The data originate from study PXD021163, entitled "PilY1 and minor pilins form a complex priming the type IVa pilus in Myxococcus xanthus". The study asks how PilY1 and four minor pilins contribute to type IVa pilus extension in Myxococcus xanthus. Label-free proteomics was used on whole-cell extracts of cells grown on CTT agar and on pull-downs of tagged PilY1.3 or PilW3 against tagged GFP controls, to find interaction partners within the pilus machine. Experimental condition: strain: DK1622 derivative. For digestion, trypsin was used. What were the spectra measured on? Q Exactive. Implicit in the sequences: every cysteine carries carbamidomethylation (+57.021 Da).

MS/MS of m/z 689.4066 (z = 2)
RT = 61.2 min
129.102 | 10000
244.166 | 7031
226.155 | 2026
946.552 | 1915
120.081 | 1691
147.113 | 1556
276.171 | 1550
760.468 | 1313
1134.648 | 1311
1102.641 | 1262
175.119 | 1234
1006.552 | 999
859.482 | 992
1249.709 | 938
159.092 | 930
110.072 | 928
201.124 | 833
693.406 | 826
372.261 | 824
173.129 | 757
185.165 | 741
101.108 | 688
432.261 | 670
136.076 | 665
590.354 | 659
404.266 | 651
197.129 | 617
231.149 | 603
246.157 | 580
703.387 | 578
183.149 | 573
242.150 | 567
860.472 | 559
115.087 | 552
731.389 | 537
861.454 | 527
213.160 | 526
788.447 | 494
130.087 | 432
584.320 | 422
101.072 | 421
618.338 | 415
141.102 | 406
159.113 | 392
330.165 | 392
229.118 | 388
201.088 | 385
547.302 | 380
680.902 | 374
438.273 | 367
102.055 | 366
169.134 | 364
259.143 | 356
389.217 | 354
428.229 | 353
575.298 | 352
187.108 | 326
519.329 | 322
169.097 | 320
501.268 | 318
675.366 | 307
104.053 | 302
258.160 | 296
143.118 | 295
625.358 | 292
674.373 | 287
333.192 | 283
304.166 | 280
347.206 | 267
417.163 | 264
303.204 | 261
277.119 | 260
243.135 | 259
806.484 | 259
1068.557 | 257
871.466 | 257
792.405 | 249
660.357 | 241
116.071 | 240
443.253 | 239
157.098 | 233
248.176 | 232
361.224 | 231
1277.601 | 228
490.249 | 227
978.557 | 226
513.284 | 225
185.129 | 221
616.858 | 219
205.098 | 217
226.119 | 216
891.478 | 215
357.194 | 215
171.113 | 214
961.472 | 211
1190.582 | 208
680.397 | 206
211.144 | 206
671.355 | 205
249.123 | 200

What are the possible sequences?
  KFGVWGLAFKPK	99%

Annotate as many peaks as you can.
m/z 101.11: a1+
m/z 120.08: F immonium
m/z 129.10: y1-H2O+
m/z 130.09: y1-NH3+
m/z 143.12: GL-CO internal
m/z 147.11: y1+
m/z 157.10: GV internal
m/z 159.09: W immonium
m/z 171.11: GL internal
m/z 185.13: LA internal
m/z 205.10: FG internal
m/z 226.16: y2-H2O+
m/z 242.15: GLA internal
m/z 244.17: y2+
m/z 248.18: a2+
m/z 258.16: b2-H2O+
m/z 259.14: b2-NH3+
m/z 276.17: b2+
m/z 304.17: FGV internal
m/z 333.19: b3+
m/z 347.21: AFK internal
m/z 357.19: WGL internal
m/z 372.26: y3+
m/z 389.22: GLAF internal
m/z 404.27: a4+
m/z 428.23: WGLA internal
m/z 432.26: b4+
m/z 519.33: y4+
m/z 618.34: b5+
m/z 625.36: y11++
m/z 675.37: b6+
m/z 680.40: precursor-H2O++
m/z 760.47: y7+
m/z 788.45: b7+
m/z 859.48: b8+
m/z 946.55: y8+
m/z 978.56: a9+
m/z 1006.55: b9+
m/z 1102.64: y10+
m/z 1134.65: b10+
m/z 1249.71: y11+
Looks chimeric with: SIELMIPAQHLK/2 at m/z 690.39, with b2+ 201.12, b3+ 330.17, b4+ 443.25, y6+ 693.41, y7+ 806.48